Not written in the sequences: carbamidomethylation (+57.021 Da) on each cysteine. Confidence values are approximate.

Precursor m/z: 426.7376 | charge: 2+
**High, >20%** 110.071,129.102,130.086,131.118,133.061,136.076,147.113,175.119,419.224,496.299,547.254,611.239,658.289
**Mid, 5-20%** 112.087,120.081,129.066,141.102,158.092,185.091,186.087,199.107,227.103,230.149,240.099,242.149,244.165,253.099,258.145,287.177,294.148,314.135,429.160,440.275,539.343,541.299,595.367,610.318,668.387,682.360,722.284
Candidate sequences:
1. VAALEGHR, about even, 50%
2. QLLHEGR, less likely, 20%
Precursor neutral mass: 851.461 Da
Identified fragments (top candidate): imm(H) 110.071, imm(R-NH3) 112.087, y1-NH3+ 158.092, y1+ 175.119, b3+ 242.149, b6+ 541.299, y6+ 682.360

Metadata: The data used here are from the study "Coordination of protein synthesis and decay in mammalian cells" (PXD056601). In terms of species, the sample is from Mus musculus. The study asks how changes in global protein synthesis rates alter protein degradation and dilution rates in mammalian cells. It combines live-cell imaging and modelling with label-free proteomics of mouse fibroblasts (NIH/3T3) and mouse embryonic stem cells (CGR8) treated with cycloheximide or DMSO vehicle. Digestion protease: trypsin. MS/MS on Orbitrap Exploris 480, fragmentation by HCD.